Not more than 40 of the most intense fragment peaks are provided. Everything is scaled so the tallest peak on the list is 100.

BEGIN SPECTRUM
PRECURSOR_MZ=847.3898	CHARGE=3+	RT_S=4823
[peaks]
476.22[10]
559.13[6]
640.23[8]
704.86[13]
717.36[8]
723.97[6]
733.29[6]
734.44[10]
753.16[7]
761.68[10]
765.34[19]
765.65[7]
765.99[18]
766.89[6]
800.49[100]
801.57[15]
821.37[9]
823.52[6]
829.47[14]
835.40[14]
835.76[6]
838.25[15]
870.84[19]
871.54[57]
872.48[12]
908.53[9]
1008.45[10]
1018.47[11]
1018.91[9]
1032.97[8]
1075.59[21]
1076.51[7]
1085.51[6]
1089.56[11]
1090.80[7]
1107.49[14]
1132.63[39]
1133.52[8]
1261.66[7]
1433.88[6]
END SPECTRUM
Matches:
1) AKYGQDAC(+57.02)NVGDEGGFAPNILESK (confidence 0.99)
Modifications: carbamidomethylation on C8
Chemical formula: C108H166N30O39S
Precursor error: -6.8 ppm
Backbone bonds with an ion: 10 of 23
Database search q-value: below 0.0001
Organism: Prymnesium parvum
Observed mass: 2539.148 Da
Order not shown by the fragments: A1-A7, C8-N9, G11-D12, P18-I20, L21-K24
Annotated peaks: 800.49: y7, 871.54: y8, 1132.63: y11, 1075.59: y10, 870.84: b17(2+), 801.57: y7 iso1, 835.40: b16(2+), 1107.49: b10, 704.86: b13(2+), 872.48: y8 iso1, 1018.47: y9, 1089.56: y21(2+) or b21(2+), 476.22: y4, 761.68: b15(2+), 1008.45: b9, 734.44: b7, 640.23: b12(2+), 717.36: y14(2+) or b7-NH3, 1032.97: b20(2+), 1133.52: y11 iso1, 1261.66: y12, 1076.51: y10 iso1, 1433.88: y14, 733.29: b14(2+)

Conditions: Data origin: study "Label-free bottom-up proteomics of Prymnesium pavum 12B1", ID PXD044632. The sample material stems from Prymnesium parvum. The sample: strain: 12B1; material: lyophilized cell pellet; extract: tryptic peptides (urea/SDS lysate). The protein sample was treated with trypsin for digestion. MS2 spectra: CID, acquired on Orbitrap Fusion. Low-resolution MS/MS; allow 0.5 m/z on fragment masses.